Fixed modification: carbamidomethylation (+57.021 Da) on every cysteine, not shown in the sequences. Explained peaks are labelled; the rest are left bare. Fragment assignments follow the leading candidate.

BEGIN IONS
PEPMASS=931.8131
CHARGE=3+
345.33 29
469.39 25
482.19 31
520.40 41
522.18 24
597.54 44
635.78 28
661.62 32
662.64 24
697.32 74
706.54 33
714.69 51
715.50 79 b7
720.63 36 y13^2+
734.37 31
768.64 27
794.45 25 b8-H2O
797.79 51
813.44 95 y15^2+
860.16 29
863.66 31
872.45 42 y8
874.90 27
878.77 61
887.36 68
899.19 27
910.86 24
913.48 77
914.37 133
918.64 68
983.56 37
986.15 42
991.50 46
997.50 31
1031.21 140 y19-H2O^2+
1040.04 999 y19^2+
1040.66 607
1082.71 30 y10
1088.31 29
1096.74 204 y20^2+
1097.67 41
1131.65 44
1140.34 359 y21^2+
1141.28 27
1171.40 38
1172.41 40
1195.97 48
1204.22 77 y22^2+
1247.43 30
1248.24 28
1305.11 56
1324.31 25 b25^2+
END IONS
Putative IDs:
1) ALDSQSLPENIGETQKPLSATVEHTK, 99%
Modified residues: none
Theoretical neutral mass: 2792.4192 Da
Error: -0.6 ppm
Matched intensity: 49%
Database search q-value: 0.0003
Order not shown by the fragments: A1-S4, P8-I11, G12-E13, T14-K16, P17-L18, S19-T25

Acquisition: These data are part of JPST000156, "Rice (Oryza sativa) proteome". In terms of species, the sample is from Oryza sativa. Conditions of this sample: material: undifferentiated cultured cells; extract: tryptic digest. Proteins were proteolysed with trypsin. These spectra were measured on LTQ Orbitrap. Low-resolution MS/MS; allow 0.5 m/z on fragment masses.